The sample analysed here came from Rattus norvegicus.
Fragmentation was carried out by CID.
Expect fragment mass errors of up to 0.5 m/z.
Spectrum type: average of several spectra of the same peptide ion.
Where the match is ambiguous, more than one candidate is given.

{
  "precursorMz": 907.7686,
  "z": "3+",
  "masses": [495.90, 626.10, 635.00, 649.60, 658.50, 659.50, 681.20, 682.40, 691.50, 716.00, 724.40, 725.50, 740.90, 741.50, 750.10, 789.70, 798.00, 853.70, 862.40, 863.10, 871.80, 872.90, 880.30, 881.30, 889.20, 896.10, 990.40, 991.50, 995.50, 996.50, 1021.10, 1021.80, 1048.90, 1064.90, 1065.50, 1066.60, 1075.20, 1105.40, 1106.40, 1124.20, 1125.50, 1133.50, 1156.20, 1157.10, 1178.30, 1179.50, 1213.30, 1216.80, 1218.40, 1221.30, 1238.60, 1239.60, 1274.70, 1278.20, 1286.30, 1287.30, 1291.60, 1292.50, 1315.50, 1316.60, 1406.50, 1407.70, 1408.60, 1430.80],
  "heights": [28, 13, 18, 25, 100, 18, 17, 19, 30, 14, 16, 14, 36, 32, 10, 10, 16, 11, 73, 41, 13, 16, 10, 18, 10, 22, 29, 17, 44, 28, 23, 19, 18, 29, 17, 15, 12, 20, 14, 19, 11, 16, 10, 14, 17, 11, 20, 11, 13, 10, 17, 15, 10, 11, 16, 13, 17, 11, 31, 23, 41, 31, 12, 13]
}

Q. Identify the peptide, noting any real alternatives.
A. C[Pyro-carbamidomethyl]VLTHSPTWIIDPIDGTC[Carbamidomethyl]NFVHR
ID confidence: 99%

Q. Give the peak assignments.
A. 495.90 (y8²⁺), 658.50 (y11²⁺), 681.20 (b6), 716.00 (y12²⁺), 990.40 (y8), 991.50 (y8 iso1), 1021.10 (y17²⁺), 1064.90 (y18²⁺), 1065.50 (b9), 1105.40 (y9), 1106.40 (y9 iso1), 1156.20 (b20²⁺), 1178.30 (b10), 1179.50 (b10 iso1), 1218.40 (y10), 1291.60 (b11), 1292.50 (b11 iso1), 1315.50 (y11), 1316.60 (y11 iso1), 1406.50 (b12), 1407.70 (b12 iso1)